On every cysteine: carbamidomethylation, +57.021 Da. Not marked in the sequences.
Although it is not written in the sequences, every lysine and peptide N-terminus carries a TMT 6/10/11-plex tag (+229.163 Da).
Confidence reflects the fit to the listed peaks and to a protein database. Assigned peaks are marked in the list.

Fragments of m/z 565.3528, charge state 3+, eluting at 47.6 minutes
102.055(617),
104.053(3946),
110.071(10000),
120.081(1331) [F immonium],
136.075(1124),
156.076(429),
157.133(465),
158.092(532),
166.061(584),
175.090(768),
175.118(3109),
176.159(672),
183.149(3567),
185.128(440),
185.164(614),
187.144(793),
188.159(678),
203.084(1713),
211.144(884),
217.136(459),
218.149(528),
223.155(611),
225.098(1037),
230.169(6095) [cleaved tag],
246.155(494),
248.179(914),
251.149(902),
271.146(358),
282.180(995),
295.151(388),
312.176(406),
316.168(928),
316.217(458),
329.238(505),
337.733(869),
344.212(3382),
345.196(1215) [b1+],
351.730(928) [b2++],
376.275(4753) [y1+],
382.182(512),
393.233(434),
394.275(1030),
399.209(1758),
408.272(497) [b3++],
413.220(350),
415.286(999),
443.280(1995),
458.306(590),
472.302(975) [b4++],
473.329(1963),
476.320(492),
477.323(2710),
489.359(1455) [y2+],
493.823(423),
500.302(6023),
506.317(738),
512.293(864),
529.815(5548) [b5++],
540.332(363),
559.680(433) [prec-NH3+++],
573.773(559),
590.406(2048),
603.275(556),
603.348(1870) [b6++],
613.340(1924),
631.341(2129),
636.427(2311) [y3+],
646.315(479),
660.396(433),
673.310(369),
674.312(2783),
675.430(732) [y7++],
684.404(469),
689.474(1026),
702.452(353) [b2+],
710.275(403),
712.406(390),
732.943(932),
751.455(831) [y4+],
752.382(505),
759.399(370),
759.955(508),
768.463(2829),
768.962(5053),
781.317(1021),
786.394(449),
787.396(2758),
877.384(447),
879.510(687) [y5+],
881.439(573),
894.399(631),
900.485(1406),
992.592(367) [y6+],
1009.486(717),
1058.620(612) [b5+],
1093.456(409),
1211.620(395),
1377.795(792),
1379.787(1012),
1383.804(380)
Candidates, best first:
* DKIQDFLK (very high, 99%)
Modified residues: only the fixed ones | Formula: C70[13C]12H135N14[15N]3O20 | Theoretical neutral mass: 1693.0383 Da | Mass error: -1.0 ppm | Matched intensity: 24% | Cleavages seen: 7 of 7 | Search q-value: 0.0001 | Organism: Homo sapiens | Measured neutral mass: 1693.037 Da | Stretches of unproven order: none

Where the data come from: The sample is from Homo sapiens. Sample conditions: strain: A549; material: cells; time: 3 days after transfection; medium: DMEM with 10% fetal calf serum; mixed conditions: siControl and siKMT9alpha knock-down, 4 replicates each. Proteolysis was carried out with trypsin. Spectra were acquired by HCD fragmentation; the instrument was Q Exactive.